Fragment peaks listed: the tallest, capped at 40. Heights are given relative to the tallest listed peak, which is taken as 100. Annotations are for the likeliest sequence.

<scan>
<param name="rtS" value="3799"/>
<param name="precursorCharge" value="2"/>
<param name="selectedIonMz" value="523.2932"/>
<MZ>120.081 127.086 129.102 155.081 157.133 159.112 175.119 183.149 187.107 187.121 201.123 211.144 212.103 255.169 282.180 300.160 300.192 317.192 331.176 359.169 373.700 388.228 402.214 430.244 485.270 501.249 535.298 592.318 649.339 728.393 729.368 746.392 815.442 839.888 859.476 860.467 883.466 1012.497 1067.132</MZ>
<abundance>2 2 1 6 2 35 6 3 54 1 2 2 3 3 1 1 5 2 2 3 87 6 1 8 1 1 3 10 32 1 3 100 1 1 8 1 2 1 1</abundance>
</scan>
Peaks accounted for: 175.119 y1 +R, 317.192 y3 +AA, 388.228 y4 +A, 535.298 y5 +F, 592.318 y6 +G, 649.339 y7 +G, 746.392 y8 +P, 373.700 y8^2, 859.476 y9 +L, 430.244 y9^2, 187.107 b2 +SV, 300.192 b3 +L, 729.368 y8-17, 282.180 b3-18, 159.112 a2, 127.086 internal PG-28, 155.081 internal PG, 183.149 internal LP-28, 211.144 internal LP, 212.103 internal PGG, 359.169 internal PGGF, 120.081 imm F
Assignment: SVLPGGFAAAR - very high, 99%
Mods: none; Elemental formula: C47H76N14O13; Share of listed intensity explained: 94%; Cleavages seen: 8 of 10; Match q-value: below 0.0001; Source protein: Small ribosomal subunit protein uS9c (AXG93_4012s1340, A0A176VLC2); Protein positions: 89-99; Measured neutral mass: 1044.572 Da; Residues whose order the peaks leave open: S1-V2

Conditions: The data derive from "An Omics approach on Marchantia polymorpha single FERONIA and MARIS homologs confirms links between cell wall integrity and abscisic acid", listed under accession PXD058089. Source organism: Marchantia polymorpha. Conditions of this sample: run type: fraction series; material: thallus with rhizoids; pooled conditions: Tak-1, Tak-2, Mpfer-1, Mpmri-1; extract: strong cation exchange fractionation; fraction: SCX fraction 8. The protease used was trypsin. Acquisition details: instrument Q Exactive Plus, fragmentation HCD.